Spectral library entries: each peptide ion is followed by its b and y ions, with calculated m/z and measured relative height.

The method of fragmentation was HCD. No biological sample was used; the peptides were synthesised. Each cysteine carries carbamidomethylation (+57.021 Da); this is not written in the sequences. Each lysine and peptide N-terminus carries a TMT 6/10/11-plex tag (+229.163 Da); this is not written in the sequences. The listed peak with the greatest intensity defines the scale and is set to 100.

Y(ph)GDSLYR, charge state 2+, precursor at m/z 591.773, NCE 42
175.12	100 (y1)
338.18	17 (y2)
451.27	7 (y3)
473.20	12 (b1)
530.22	6 (b2)
538.30	65 (y4)
645.25	61 (b3)
653.33	7 (y5)
710.35	7 (y6)
732.28	36 (b4)
845.36	12 (b5)
1008.43	11 (b6)

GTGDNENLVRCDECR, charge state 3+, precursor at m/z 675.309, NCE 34
175.12	24 (y1)
287.19	5 (b1)
335.15	100 (y2)
388.24	6 (b2)
445.26	5 (b3)
448.18	3 (y6^2+)
464.19	57 (y3)
497.71	4 (y7^2+)
554.26	4 (y8^2+)
560.29	57 (b4)
579.22	5 (y4)
611.28	48 (y9^2+)
643.34	12 (b10^2+)
674.33	18 (b5)
723.35	3 (b11^2+)
732.82	80 (y11^2+)
739.25	14 (y5)
780.87	90 (b12^2+)
790.33	2 (y12^2+)
803.37	25 (b6)
818.84	5 (y13^2+)
845.39	69 (b13^2+)
869.37	3 (y14^2+)
917.42	17 (b7)
925.40	15 (b14^2+)
1030.50	5 (b8)
1129.57	2 (b9)

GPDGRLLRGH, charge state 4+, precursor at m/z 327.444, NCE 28
156.08	22 (y1)
213.10	4 (y2)
241.65	1 (y4^2+)
270.17	100 (y7^3+)
287.19	88 (b1)
298.19	5 (y5^2+)
308.51	2 (y8^3+)
340.86	6 (y9^3+)
356.70	4 (b5^2+)
365.56	4 (b8^3+)
369.20	4 (y3)
384.24	2 (b2)
384.57	2 (b9^3+)
404.75	28 (y7^2+)
413.24	1 (b6^2+)
462.26	46 (y8^2+)
469.78	1 (b7^2+)
482.28	7 (y4)
499.27	48 (b3)
510.79	8 (y9^2+)
595.37	7 (y5)

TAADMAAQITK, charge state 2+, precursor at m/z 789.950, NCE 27
331.22	24 (b1)
376.28	52 (y1)
402.26	27 (b2)
473.29	27 (b3)
477.32	48 (y2)
588.32	100 (b4)
589.33	21 (y9^2+)
590.41	31 (y3)
718.47	21 (y4)
719.36	30 (b5)
860.54	28 (y6)
861.43	23 (b7)
989.49	28 (b8)
991.58	57 (y7)
1102.58	22 (b9)
1106.61	15 (y8)
1177.64	15 (y9)
1248.68	14 (y10)

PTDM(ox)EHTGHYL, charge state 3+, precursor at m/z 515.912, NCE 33
132.10	14 (y1)
295.17	47 (y2)
364.18	11 (y6^2+)
428.27	4 (b2)
432.22	6 (y3)
478.72	19 (b6^2+)
489.25	9 (y4)
502.22	3 (y8^2+)
529.24	16 (b7^2+)
543.30	52 (b3)
557.76	32 (b8^2+)
590.29	15 (y5)
626.28	100 (b9^2+)
690.33	7 (b4)
707.82	6 (b10^2+)
727.35	10 (y6)
819.38	15 (b5)
956.43	6 (b6)
1057.48	2 (b7)
1114.50	7 (b8)

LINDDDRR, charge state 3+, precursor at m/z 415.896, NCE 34
166.11	57 (y2^2+)
175.12	21 (y1)
223.63	100 (y3^2+)
281.14	43 (y4^2+)
331.22	6 (y2)
338.65	2 (y5^2+)
343.25	27 (b1)
395.68	2 (y6^2+)
446.25	2 (y3)
452.22	8 (y7^2+)
456.34	16 (b2)
536.29	5 (b7^2+)
570.38	7 (b3)
685.41	17 (b4)
800.44	18 (b5)
915.46	8 (b6)

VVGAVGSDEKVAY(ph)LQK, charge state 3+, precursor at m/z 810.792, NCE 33
329.24	52 (b1)
376.28	100 (y1)
428.31	25 (b2)
485.33	12 (b3)
504.33	20 (y2)
556.37	15 (b4)
617.42	8 (y3)
655.43	24 (b5)
694.41	18 (y7^2+)
700.91	44 (b10^2+)
750.45	56 (b11^2+)
758.93	54 (y8^2+)
785.96	21 (b12^2+)
859.96	10 (y10^2+)
860.45	15 (y4)
888.47	17 (y11^2+)
907.48	17 (b13^2+)
914.51	42 (b8)
931.49	21 (y5)
938.01	14 (y12^2+)
964.02	11 (b14^2+)
973.52	14 (y13^2+)
1002.03	38 (y14^2+)
1028.05	23 (b15^2+)
1030.55	11 (y6)
1043.56	8 (b9)
1051.57	54 (y15^2+)

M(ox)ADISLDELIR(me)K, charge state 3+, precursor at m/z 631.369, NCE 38
273.70	2 (y2^2+)
330.24	6 (y3^2+)
376.28	39 (y1)
377.21	5 (b1)
386.78	28 (y4^2+)
448.24	1 (b2)
451.31	100 (y5^2+)
508.82	3 (y6^2+)
546.39	1 (y2)
563.27	6 (b3)
565.36	4 (y7^2+)
608.88	6 (y8^2+)
665.42	27 (y9^2+)
676.35	4 (b4)
722.93	7 (y10^2+)
758.45	22 (y11^2+)
763.39	3 (b5)
991.50	3 (b7)
1016.63	1 (y6)
1120.54	2 (b8)
1129.71	1 (y7)
1216.75	2 (y8)
1515.89	1 (y11)

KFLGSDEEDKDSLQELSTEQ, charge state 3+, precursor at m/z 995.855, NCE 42
147.08	99 (y1)
276.12	11 (y2)
294.22	26 (b1^2+)
367.75	39 (b2^2+)
377.17	9 (y3)
424.29	29 (b3^2+)
452.80	16 (b4^2+)
553.83	100 (b6^2+)
587.43	91 (b1)
618.36	23 (b7^2+)
682.88	15 (b8^2+)
734.50	41 (b2)
740.39	37 (b9^2+)
847.58	20 (b3)
904.60	11 (b4)
919.02	13 (b10^2+)
976.53	56 (b11^2+)
1020.05	14 (b12^2+)
1076.59	16 (b13^2+)
1106.66	34 (b6)
1140.62	15 (b14^2+)
1364.75	6 (b8)
1479.77	17 (b9)

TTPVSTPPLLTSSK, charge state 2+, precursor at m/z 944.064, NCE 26
331.22	25 (b1)
376.28	13 (y1)
432.27	75 (b2)
463.31	10 (y2)
536.33	17 (y8^2+)
550.34	13 (y3)
628.39	26 (b4)
651.39	17 (y4)
715.42	23 (b5)
728.43	7 (y12^2+)
764.47	8 (y5)
778.96	5 (y13^2+)
816.47	69 (b6)
974.61	9 (y7)
1071.66	100 (y8)
1123.66	4 (b9)
1172.71	13 (y9)
1236.74	7 (b10)
1259.74	17 (y10)
1337.79	4 (b11)
1358.81	2 (y11)
1424.82	2 (b12)
1455.86	41 (y12)
1511.85	2 (b13)
1556.91	8 (y13)